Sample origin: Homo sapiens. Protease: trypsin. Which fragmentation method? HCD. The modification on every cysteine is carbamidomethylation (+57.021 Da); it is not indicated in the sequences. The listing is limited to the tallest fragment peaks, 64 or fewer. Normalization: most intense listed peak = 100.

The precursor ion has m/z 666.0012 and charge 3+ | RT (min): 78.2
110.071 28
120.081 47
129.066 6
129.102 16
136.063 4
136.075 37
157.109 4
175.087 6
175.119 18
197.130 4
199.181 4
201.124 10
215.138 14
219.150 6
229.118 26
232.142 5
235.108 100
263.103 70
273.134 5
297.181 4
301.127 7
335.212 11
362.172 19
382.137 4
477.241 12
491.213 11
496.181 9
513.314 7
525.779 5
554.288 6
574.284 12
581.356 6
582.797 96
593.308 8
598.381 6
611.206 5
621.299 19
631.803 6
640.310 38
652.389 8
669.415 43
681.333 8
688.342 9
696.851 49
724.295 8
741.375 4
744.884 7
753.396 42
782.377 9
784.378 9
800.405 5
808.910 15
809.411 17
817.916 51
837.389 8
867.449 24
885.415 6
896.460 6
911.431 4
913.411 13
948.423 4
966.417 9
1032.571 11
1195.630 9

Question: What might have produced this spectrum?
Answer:
1. DFVEILDGGHEDAPLRGR	99%

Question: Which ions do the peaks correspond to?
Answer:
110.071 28 immonium H
120.081 47 immonium F
129.066 6 none
129.102 16 none
136.063 4 none
136.075 37 none
157.109 4 y1-H2O
175.087 6 none
175.119 18 y1
197.130 4 none
199.181 4 none
201.124 10 int(VE-CO)
215.138 14 none
219.150 6 none
229.118 26 int(VE)
232.142 5 y2
235.108 100 a2
263.103 70 b2
273.134 5 none
297.181 4 none
301.127 7 none
335.212 11 y6++
362.172 19 b3
382.137 4 int(HED)
477.241 12 none
491.213 11 b4
496.181 9 none
513.314 7 none
525.779 5 y9++
554.288 6 y10++
574.284 12 y11-NH3++
581.356 6 y5-NH3
582.797 96 y11++
593.308 8 none
598.381 6 y5
611.206 5 none
621.299 19 none
631.803 6 y12-NH3++
640.310 38 y12++
652.389 8 y6-NH3
669.415 43 y6
681.333 8 none
688.342 9 y13-NH3++
696.851 49 y13++
724.295 8 none
741.375 4 none
744.884 7 y14-NH3++
753.396 42 y14++
782.377 9 none
784.378 9 none
800.405 5 none
808.910 15 y15-H2O++
809.411 17 y15-NH3++
817.916 51 y15++
837.389 8 none
867.449 24 y16++
885.415 6 none
896.460 6 y8-NH3
911.431 4 b17++
913.411 13 none
948.423 4 none
966.417 9 none
1032.571 11 none
1195.630 9 none